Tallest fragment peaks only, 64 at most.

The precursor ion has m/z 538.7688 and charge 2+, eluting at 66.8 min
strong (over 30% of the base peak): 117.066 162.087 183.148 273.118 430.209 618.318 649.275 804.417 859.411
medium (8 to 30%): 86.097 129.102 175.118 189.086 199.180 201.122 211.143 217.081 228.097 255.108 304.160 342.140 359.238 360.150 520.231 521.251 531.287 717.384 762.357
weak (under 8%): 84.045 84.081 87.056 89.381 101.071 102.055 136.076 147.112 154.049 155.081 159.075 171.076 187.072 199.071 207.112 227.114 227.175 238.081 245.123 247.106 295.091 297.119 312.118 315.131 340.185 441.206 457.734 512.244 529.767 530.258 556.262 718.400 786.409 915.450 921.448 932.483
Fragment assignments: 175.118 is y1, 359.238 is y3, 531.287 is y5, 618.318 is y6, 717.384 is y7, 804.417 is y8, 932.483 is y9, 273.118 is b2, 360.150 is b3, 786.409 is y8-H2O, 915.450 is y9-NH3, 457.734 is y9-H2O 2+, 255.108 is b2-H2O, 342.140 is b3-H2O, 441.206 is b4-H2O, 117.066 is a1, 245.123 is a2, 529.767 is prec-H2O 2+, 530.258 is prec-NH3 2+, 159.075 is int(DA-CO), 187.072 is int(DA), 84.045 is imm(Q-NH3), 86.097 is imm(L/I), 101.071 is imm(Q)
Match: [Carbamidomethyl]-SQSVSGDAIR
Match confidence: high, 85%
Formula: C42H73N15O18
Calculated mass: 1075.5258 Da
Precursor mass error: -2.6 ppm
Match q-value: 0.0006

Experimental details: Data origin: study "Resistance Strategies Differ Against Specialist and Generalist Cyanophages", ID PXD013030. Recorded for this sample: organism: Synechococcus; treatment: cyanophage infection. The sample was digested using trypsin. These are HCD spectra acquired on Q Exactive.